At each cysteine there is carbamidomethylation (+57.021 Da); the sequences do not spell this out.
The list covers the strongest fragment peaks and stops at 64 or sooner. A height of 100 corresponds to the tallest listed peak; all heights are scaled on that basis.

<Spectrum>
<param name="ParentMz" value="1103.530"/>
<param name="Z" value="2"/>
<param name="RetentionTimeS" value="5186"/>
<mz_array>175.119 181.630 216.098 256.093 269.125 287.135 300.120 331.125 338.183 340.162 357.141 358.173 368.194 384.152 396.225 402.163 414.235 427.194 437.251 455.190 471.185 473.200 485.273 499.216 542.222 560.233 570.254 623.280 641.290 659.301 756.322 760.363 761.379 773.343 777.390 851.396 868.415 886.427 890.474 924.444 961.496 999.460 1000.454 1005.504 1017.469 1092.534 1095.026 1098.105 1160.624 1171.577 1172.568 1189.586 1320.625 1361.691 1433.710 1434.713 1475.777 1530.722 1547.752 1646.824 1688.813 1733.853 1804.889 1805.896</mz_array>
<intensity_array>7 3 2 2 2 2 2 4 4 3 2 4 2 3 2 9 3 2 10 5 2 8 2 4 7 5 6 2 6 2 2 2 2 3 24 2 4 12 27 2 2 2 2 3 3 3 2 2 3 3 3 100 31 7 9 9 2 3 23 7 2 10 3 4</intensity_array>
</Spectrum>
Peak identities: [(175.119, "y1 +R"), (338.183, "y2 +Y"), (437.251, "y3 +V"), (777.390, "y6 +PQD"), (890.474, "y7 +L"), (1005.504, "y8 +D"), (1092.534, "y9 +S"), (1189.586, "y10 +P"), (1320.625, "y11 +M"), (1433.710, "y12 +L"), (1547.752, "y13 +N"), (1646.824, "y14 +V"), (1733.853, "y15 +S"), (1804.889, "y16 +A"), (331.125, "b4"), (402.163, "b5 +A"), (473.200, "b6 +A"), (560.233, "b7 +S"), (659.301, "b8 +V"), (773.343, "b9 +N"), (886.427, "b10 +L"), (1017.469, "b11 +M"), (760.363, "y6-NH3"), (1171.577, "y10-H2O"), (1172.568, "y10-NH3"), (1530.722, "y13-NH3"), (256.093, "b3-H2O"), (384.152, "b5-H2O"), (455.190, "b6-H2O"), (542.222, "b7-H2O"), (641.290, "b8-H2O"), (756.322, "b9-NH3"), (868.415, "b10-H2O"), (999.460, "b11-H2O"), (216.098, "internal SAG"), (287.135, "internal SAGA"), (300.120, "internal PSD"), (414.235, "internal SVNL"), (1434.713, "y12 iso1"), (1805.896, "y16 iso1")]
Possible identities:
  DSAGAASVNLMPSDLPQDVYR	very strong
Mods: none | Molecular formula: C93H148N26O34S | Calculated monoisotopic mass: 2205.0372 Da | Explained intensity: 85% | Neutral mass: 2205.045 Da

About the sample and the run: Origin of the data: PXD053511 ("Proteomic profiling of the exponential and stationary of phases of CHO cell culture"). The material is from Cricetulus griseus. The sample: strain: CHO-K1GS (non-antibody producing); material: cell pellet; medium: CD FortiCHO with 4 mM L-glutamine; treatment: cycloheximide before harvest; dose: 100 µg/ml for 5 min; time: 96 h (exponential phase). Enzyme used for proteolysis: trypsin. The mass spectrometer used was Orbitrap Eclipse, with HCD as the fragmentation method.